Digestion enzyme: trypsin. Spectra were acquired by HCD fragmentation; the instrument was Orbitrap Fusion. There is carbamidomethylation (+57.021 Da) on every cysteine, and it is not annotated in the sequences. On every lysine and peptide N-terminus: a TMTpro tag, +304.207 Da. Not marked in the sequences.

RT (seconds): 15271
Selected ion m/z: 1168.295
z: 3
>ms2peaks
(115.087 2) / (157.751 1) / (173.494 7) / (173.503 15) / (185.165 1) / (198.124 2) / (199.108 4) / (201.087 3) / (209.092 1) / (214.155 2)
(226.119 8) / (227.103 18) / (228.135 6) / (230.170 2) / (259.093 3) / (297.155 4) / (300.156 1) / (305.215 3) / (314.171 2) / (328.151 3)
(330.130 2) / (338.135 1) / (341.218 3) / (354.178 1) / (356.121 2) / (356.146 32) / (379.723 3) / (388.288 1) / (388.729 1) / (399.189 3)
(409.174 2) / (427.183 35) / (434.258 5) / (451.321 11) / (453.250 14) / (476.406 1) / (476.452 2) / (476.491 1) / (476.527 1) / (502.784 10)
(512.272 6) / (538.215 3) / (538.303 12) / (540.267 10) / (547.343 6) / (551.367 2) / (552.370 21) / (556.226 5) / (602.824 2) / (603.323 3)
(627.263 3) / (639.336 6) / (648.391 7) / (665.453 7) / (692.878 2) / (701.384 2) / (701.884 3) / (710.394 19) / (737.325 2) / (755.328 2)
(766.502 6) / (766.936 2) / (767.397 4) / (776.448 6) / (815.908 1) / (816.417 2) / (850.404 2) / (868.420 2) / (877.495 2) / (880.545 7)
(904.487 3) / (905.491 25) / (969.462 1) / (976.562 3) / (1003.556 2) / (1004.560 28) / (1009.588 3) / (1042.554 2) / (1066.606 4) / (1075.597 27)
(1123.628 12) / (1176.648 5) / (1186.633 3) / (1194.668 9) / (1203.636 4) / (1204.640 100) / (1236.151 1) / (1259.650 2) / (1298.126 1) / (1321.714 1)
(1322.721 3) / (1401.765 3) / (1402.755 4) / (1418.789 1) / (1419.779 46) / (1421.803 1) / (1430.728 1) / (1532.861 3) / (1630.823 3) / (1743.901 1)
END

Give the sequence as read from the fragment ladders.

The precursor appears at m/z 1168.295 with charge 3+; its neutral mass is 3501.863 Da.

y ions in order from the C-terminus, measured from water plus a proton (19.018):
y1 451.321: +432.303 = K(+304.21)
y2 552.370: +101.049 = T
y3 665.453: +113.083 = L/I
y4 766.502: +101.049 = T
y5 880.545: +114.043 = N
y6 1009.588: +129.043 = E
y7 1066.606: +57.018 = G
y8 1123.628: +57.022 = G
y9 1194.668: +71.040 = A
y10 1322.721: +128.053 = Q
y11 1419.779: +97.058 = P
y12 1532.861: +113.082 = L/I
Whole peptide (MH+) minus the last y ion: 1970.01 = an unresolved gap

From a start of one proton (1.007), the b ions read from the N-terminal end:
b1 434.258: +433.251 = E with the terminal +304.21
b2 547.343: +113.085 = L/I
b3 648.391: +101.048 = T
b4 776.448: +128.057 = Q
b5 905.491: +129.043 = E
b6 1004.560: +99.069 = V
b7 1075.597: +71.037 = A
b8 1204.640: +129.043 = E
b10 1430.728: +226.088 = a gap that may be E + P (this step gives no order)
b12 1630.823: +200.095 = a gap that may be A + E (this step gives no order)
b13 1743.901: +113.078 = L/I

b 1743.901 plus y 1532.861 differs from the neutral mass plus two protons by 227.12 = a gap that may be L/I + N, or Q + V (this step gives no order)

From these steps alone: ELTQEVAE[gap 226.088][gap 200.095]L[gap 227.12]LPQAGGENTLTK. L is written for L/I.

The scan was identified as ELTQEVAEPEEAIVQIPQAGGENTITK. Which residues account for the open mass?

The gap of 226.088 is PE, calculated 226.095.
The gap of 200.095 is EA, calculated 200.080.
The gap of 227.12 is VQ, calculated 227.127.
Calculated mass 3501.870 Da; observed 3501.863 Da.

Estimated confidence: 99%
Annotation: 1204.640 is b8, 1419.779 is y11, 427.183 is int(AEPE), 356.146 is int(EPE), 1004.560 is b6, 1075.597 is b7, 905.491 is b5, 552.370 is y2, 710.394 is y11++, 227.103 is int(EP), 1123.628 is y8, 451.321 is y1, 540.267 is int(PEEAI), 1194.668 is y9, 226.119 is int(PQ), 665.453 is y3, 880.545 is y5, 648.391 is b3, 776.448 is b4, 547.343 is b2, 766.502 is y4, 228.135 is int(VQ), 639.336 is int(PEEAIV), 434.258 is b1, 1176.648 is y9-H2O, 1066.606 is y7, 297.155 is int(PQA), 1402.755 is y11-NH3, 199.108 is int(EP-CO), 201.087 is int(AE), 1630.823 is b12, 1401.765 is y11-H2O, 976.562 is a6, 341.218 is int(IVQ), 701.884 is y11-NH3++, 1009.588 is y6, 1532.861 is y12, 305.215 is tag ion, 1186.633 is b8-H2O, 1322.721 is y10, 259.093 is int(EE), 330.130 is int(EEA), 198.124 is int(PQ-CO), 766.936 is y12++, 877.495 is a5, 701.384 is y11-H2O++, 314.171 is int(EAI), 338.135 is int(EPE-H2O), 1430.728 is b10, 354.178 is int(PQAG), 209.092 is int(EP-H2O), 1743.901 is b13, 300.156 is int(EVA)